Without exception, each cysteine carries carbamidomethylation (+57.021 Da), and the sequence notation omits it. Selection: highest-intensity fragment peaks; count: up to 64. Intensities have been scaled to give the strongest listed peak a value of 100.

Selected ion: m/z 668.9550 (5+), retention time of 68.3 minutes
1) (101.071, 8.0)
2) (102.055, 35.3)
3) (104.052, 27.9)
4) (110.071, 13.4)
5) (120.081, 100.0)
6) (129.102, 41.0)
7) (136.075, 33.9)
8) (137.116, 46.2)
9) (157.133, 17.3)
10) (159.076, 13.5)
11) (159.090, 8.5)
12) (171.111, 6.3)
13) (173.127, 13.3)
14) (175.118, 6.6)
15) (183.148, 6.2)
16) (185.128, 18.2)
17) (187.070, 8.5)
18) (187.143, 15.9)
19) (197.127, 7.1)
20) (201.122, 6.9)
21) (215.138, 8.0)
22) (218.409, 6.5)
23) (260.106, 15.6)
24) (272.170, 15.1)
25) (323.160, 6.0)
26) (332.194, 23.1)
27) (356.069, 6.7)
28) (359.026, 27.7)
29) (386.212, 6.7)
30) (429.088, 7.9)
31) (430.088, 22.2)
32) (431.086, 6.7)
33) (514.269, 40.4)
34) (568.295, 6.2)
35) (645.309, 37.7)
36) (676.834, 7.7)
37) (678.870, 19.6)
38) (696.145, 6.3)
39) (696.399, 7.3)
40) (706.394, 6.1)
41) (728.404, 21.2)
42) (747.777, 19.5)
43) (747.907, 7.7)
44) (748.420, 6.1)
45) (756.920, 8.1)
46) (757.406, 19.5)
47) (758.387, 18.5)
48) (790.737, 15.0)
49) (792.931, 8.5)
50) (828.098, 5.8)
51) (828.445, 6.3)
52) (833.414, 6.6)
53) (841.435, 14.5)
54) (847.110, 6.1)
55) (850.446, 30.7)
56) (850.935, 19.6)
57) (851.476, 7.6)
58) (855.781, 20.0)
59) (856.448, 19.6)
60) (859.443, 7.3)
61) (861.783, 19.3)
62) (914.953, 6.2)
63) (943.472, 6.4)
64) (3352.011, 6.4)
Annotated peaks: 101.071 is immonium Q; 102.055 is immonium E; 104.052 is immonium M; 175.118 is y_1; 272.170 is y_2; 323.160 is y_5++; 386.212 is y_3; 514.269 is y_4; 645.309 is y_5; 678.870 is y_11++; 706.394 is b_13++; 728.404 is y_12++; 747.907 is b_14-H2O++; 756.920 is b_14++; 757.406 is b_7; 758.387 is y_6; 792.931 is y_13++; 828.098 is b_22+++; 841.435 is y_7-H2O; 850.446 is y_14++; 859.443 is y_7; 861.783 is b_23+++; 914.953 is y_15++; 943.472 is b_17++
Candidates, best first:
1) KADIDLTKRAGELTEDEVERVITIMQNPR, confident, 99%
Modifications: none
Elemental formula: C141H242N42O49S
Error: -2.1 ppm
Intensity explained: 37%
Cleavages seen: 14 of 28
Protein: Small ribosomal subunit protein uS13 (RPS18, P62269)
Protein positions: 47-75

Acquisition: This sample is of Homo sapiens origin. Sample details: material: cell lysate; method: SILAC, Q Exactive; silac pair: MCF-10A vs MCF-7. Protease for the digest: trypsin. Fragmented by HCD.